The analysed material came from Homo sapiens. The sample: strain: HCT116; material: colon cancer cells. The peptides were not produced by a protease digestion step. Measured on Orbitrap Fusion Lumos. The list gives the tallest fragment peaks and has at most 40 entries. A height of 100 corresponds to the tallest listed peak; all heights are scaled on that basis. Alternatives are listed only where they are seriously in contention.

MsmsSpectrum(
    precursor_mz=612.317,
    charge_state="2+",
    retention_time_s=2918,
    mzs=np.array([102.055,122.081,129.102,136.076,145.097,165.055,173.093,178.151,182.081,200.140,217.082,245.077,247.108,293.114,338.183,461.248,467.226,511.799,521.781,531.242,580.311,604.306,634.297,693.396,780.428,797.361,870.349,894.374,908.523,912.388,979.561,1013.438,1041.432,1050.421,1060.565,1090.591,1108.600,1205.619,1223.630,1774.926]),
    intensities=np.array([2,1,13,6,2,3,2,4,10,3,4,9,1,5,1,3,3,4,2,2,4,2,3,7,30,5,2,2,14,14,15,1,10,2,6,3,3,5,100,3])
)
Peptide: DEAKSLIERY
Confidence: 0.99
Elemental formula: C53H86N14O19 | Monoisotopic mass: 1222.6194 Da | Intensity explained: 69% | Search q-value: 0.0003 | Order not fixed by the main ion series: none
Fragment matches: [(182.081, "y1 +Y"), (338.183, "y2 +R"), (467.226, "y3 +E"), (580.311, "y4 +I"), (693.396, "y5 +L"), (780.428, "y6 +S"), (908.523, "y7 +K"), (979.561, "y8 +A"), (1108.600, "y9 +E"), (245.077, "b2 +DE"), (531.242, "b5 +AKS"), (521.781, "b9^2+"), (1090.591, "y9-H2O"), (217.082, "a2"), (1223.630, "prec"), (102.055, "immonium E"), (136.076, "immonium Y")]